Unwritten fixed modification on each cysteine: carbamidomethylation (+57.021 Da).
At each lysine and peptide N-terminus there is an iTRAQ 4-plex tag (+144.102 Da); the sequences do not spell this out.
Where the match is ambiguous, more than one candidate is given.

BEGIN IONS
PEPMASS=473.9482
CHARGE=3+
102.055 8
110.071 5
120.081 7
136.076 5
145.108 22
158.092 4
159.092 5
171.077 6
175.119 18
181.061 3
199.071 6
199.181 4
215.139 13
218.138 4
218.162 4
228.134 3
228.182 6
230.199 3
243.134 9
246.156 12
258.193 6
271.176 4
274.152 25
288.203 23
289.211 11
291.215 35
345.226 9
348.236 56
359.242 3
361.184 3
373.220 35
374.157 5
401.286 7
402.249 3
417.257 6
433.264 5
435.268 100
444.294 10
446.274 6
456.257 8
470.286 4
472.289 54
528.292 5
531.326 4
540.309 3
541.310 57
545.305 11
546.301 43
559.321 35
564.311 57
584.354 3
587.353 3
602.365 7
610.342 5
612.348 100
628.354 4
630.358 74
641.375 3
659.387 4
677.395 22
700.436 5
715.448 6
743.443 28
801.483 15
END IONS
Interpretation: EVVSAIIESGK
Certainty: 99%
Mods: only the fixed ones
Molecular formula: C57[13C]6H110N14[15N]2O20
Theoretical neutral mass: 1418.8224 Da
Explained intensity: 79%
Cleavages seen: 10 of 10
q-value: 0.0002
Protein: LanC-like protein 2 (Lancl2, Q9JJK2)
Residues: 226-236
Protein's organism: Mus musculus
Neutral mass: 1418.823 Da
Ion assignments: imm(E) = 102.055, intact tag = 145.108, internal IE-CO = 215.139, y3++ = 218.138, internal IE = 243.134, a1 = 246.156, b1 = 274.152, y1 = 291.215, a2 = 345.226, y2 = 348.236, b2 = 373.220, y3-H2O = 417.257, y3 = 435.268, a3 = 444.294, b3 = 472.289, a4 = 531.326, b4-H2O = 541.310, y4-H2O = 546.301, b4 = 559.321, y4 = 564.311, a5 = 602.365, b5-H2O = 612.348, b5 = 630.358, y5-H2O = 659.387, y5 = 677.395, a6 = 715.448, b6 = 743.443

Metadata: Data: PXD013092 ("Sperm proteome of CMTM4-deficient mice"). The sample originates from Mus musculus. The sample: material: sperm; itraq mix: Cmtm4 knockout and wild type. The sample was digested using trypsin. MS/MS acquired on Q Exactive.